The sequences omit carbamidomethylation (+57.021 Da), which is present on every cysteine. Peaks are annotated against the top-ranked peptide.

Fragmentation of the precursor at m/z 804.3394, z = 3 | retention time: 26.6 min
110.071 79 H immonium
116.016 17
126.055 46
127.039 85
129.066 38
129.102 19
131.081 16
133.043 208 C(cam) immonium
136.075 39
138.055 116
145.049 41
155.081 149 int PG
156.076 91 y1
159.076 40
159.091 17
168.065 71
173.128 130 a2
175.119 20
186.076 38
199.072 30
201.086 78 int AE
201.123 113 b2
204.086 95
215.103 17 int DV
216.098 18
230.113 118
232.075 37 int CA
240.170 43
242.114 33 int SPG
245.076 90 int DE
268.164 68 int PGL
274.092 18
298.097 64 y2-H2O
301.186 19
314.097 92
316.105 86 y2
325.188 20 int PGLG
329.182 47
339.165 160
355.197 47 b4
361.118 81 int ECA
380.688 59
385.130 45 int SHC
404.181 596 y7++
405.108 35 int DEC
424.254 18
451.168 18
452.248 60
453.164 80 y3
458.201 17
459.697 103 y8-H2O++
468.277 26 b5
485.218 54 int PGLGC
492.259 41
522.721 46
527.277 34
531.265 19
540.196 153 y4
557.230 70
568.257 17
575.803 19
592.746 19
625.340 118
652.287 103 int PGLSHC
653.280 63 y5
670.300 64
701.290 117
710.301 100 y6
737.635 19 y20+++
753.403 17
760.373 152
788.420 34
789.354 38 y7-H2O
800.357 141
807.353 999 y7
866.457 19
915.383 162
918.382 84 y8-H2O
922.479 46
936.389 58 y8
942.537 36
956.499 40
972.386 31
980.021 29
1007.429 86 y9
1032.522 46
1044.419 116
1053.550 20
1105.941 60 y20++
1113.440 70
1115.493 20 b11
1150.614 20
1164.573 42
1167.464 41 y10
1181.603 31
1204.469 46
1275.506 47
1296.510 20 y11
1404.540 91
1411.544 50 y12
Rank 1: LSPGLGCTDVDECAEPGLSHCH - confident
Error: -1.0 ppm | Matched intensity: 57% | Species: Homo sapiens | Stretches of unproven order: L1-S2, P3-G4, G6-V10

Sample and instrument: Derived from Homo sapiens. Sample details: material: urine; clinical group: healthy; extract: protein fraction (ultrafiltration retentate, digested); fraction: fraction 6; method: LC-MS/MS, Q Exactive. Fragmentation method: HCD.